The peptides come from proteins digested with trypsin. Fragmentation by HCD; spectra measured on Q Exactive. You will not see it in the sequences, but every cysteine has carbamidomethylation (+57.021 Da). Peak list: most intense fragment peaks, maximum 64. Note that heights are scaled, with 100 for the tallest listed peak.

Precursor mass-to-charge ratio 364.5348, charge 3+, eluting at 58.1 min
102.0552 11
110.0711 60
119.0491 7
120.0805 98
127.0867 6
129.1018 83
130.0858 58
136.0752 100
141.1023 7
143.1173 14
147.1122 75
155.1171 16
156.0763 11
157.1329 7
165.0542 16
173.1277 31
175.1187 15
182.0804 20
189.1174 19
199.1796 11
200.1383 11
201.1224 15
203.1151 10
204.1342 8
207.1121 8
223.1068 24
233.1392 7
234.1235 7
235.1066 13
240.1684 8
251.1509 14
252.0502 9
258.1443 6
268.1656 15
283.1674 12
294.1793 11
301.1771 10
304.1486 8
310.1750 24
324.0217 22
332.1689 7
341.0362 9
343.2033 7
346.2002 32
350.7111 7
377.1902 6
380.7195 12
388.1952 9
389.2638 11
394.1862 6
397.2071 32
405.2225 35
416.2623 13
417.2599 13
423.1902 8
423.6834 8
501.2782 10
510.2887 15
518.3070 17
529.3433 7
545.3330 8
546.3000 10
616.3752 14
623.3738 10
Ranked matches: {"M[Oxidation]ALHLLSYK": "99%"}
Modified residues: oxidation on M1
Chemical formula: C50H82N12O13S
Calculated monoisotopic mass: 1090.5845 Da
Precursor mass error: -1.8 ppm
Matched intensity: 46%
Bonds covered: 6 of 8
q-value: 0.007
Neutral mass: 1090.583 Da
Ion assignments: immonium H = 110.0711, y_1-H2O = 129.1018, y_1-NH3 = 130.0858, immonium Y = 136.0752, y_1 = 147.1122, b_3-CH4SO = 268.1656, y_2 = 310.1750, precursor-CH4SO+++ = 343.2033, y_6++ = 380.7195, y_3 = 397.2071, b_4-CH4SO = 405.2225, y_4 = 510.2887, b_5-CH4SO = 518.3070, precursor++ = 546.3000, y_5 = 623.3738